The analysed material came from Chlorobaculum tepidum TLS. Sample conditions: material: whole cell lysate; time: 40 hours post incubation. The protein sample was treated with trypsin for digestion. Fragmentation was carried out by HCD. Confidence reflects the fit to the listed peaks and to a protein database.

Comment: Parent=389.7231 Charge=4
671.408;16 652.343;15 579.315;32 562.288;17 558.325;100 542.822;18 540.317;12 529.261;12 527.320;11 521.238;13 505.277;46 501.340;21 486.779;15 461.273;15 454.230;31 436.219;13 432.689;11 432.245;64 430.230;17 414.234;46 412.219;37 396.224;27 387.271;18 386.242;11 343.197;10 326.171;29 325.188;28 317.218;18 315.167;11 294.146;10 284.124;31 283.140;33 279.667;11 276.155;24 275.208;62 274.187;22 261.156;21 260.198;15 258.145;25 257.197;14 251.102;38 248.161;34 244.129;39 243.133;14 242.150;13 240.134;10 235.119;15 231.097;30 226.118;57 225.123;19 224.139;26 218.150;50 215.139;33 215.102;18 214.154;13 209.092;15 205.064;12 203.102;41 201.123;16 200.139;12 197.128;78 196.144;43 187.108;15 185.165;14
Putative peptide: QLTELGDKLPADKK (0.99)
Modifications: none
Precursor error: +1.0 ppm
Explained intensity: 34%
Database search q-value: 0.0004
Protein's organism: Chlorobaculum tepidum
Stretches of unproven order: Q1-L2, L5-K8, A11-D12
Ion assignments:
  187.11 y3-17^2
  214.15 a2
  224.14 b2-18
  225.12 b2-17
  242.15 b2
  257.20 y2-18
  275.21 y2
  279.67 y5^2
  284.12 internal-PAD
  315.17 internal-ADK
  325.19 b3-18
  326.17 b3-17
  343.20 b3
  412.22 internal-PADK
  414.23 internal-LGDK
  454.23 b4-18
  461.27 y4
  540.32 y5-18
  542.82 y10^2
  558.33 y5
  671.41 y6